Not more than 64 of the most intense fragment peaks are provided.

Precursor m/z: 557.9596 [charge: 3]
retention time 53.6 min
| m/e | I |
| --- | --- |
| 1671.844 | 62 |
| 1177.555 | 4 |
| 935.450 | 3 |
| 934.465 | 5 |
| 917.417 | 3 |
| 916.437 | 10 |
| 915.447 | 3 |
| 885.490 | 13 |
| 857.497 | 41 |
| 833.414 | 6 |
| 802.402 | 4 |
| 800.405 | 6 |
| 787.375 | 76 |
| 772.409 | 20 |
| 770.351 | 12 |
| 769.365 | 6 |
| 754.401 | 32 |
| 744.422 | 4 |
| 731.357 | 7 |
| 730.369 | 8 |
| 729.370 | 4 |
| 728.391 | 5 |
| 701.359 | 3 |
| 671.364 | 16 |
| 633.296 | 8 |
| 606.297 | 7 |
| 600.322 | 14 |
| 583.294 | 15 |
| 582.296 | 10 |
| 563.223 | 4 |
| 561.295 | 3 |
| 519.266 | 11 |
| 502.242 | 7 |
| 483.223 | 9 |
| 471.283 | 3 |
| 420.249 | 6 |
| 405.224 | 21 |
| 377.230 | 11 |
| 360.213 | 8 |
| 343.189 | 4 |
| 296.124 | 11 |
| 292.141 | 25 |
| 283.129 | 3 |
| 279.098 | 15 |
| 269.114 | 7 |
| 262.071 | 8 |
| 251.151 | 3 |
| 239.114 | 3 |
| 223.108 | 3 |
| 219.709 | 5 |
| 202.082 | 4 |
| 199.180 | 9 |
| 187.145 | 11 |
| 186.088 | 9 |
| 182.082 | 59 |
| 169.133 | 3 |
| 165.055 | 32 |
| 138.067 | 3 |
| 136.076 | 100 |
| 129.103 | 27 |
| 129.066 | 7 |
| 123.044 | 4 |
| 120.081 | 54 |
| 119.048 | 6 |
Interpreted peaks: imm Y = 136.076 | y7 = 787.375 | y1 = 182.082 | a7 = 857.497 | b6-H2O = 754.401 | internal PGH = 292.141 | internal IPGH = 405.224 | b6 = 772.409 | b5 = 671.364 | b4-NH3 = 583.294 | b4 = 600.322 | b7 = 885.490 | y7-NH3 = 770.351 | internal PGHLN = 519.266 | y5 = 633.296 | y2 = 269.114 | internal PGHLNS = 606.297 | y7-H2O = 769.365 | b2 = 343.189 | internal NS = 202.082 | b3 = 471.283 | internal HL = 251.151
Peptide candidates: {"RWKEATIPGHLNSY": "99%"}
Chemical formula: C76H114N22O21 | Calculated monoisotopic mass: 1670.8529 Da | Share of listed intensity explained: 55% | Protein match: Fibronectin (FN1, P02751) | Organism: Homo sapiens | Observed mass: 1670.857 Da | Residues the ladder does not order: R1-W2, P8-G9, H10-N12

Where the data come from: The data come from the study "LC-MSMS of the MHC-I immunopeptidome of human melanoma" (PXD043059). Sample origin: Homo sapiens. Tissue or cell lysis in CHAPS buffer, MHC I immunoprecipitation with W6/32 antibody beads, acid elution, C18 stage-tip peptide isolation; nanoLC-MS/MS on Orbitrap (Q Exactive HF / HF-X), positive mode, data-dependent acquisition. Experimental condition: extract: MHC class I immunoprecipitated peptides. Sample preparation did not include digestion with a protease.